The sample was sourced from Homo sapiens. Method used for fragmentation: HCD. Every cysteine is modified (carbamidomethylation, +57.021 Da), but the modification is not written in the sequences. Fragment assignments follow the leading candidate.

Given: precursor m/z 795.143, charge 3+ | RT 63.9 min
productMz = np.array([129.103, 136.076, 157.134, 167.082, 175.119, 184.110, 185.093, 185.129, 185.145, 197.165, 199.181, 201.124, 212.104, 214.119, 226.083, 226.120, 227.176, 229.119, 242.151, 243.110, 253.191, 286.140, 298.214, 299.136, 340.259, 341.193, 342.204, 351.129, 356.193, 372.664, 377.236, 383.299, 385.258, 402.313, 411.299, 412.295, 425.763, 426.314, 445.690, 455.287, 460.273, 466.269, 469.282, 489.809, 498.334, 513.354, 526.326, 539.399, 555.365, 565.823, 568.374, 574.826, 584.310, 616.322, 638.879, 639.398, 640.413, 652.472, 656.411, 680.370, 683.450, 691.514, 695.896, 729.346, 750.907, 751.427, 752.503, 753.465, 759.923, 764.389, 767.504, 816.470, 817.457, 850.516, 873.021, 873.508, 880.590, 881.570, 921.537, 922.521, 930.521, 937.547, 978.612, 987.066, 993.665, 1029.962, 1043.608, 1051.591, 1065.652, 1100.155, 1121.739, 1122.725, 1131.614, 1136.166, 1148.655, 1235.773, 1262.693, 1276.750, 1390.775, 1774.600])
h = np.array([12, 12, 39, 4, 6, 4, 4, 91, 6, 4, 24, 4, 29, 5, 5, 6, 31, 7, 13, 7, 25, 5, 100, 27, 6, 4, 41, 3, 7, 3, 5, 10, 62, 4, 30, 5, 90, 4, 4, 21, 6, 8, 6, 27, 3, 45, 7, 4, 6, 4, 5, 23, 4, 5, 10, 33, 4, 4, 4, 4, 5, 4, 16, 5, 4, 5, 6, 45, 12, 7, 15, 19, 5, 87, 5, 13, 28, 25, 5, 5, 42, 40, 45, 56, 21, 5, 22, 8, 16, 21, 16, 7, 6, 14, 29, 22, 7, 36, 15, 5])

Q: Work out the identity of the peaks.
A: y1+ +R at 175.12; y3+ +PL at 385.26; y4+ +I at 498.33; y5+ +G at 555.37; y6+ +T at 656.41; y7+ +P at 753.47; y7++ at 377.24; y8+ +P at 850.52; y8++ at 425.76; y9+ +S at 937.55; y9++ at 469.28; y10+ +N at 1051.59; y11+ +P at 1148.66; y11++ at 574.83; y12+ +N at 1262.69; b4+ at 426.31; b5+ +L at 539.40; b6+ +L at 652.47; b7+ +D at 767.50; b8+ +L at 880.59; b9+ +L at 993.67; b10+ +Q at 1121.74; b11+ +N at 1235.77; y9-H2O++ at 460.27; y11-NH3+ at 1131.61; y11-H2O++ at 565.82; int(IAL) at 298.21; int(PNS) at 299.14; int(LLL) at 340.26; int(LLD) at 342.20; int(LQN) at 356.19; int(IALL) at 411.30; int(LLLD) at 455.29; int(PPTGI) at 466.27

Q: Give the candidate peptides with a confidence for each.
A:
- KIALLLDLLQNPNSPPTGIPLR | very strong

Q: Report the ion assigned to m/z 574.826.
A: The peak at m/z 574.826 is assigned to y11++, which represents the last 11 residues (PNSPPTGIPLR), charge 2+.

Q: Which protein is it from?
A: ATPase PAAT (PAAT, Q9H8K7), residues 411 to 432.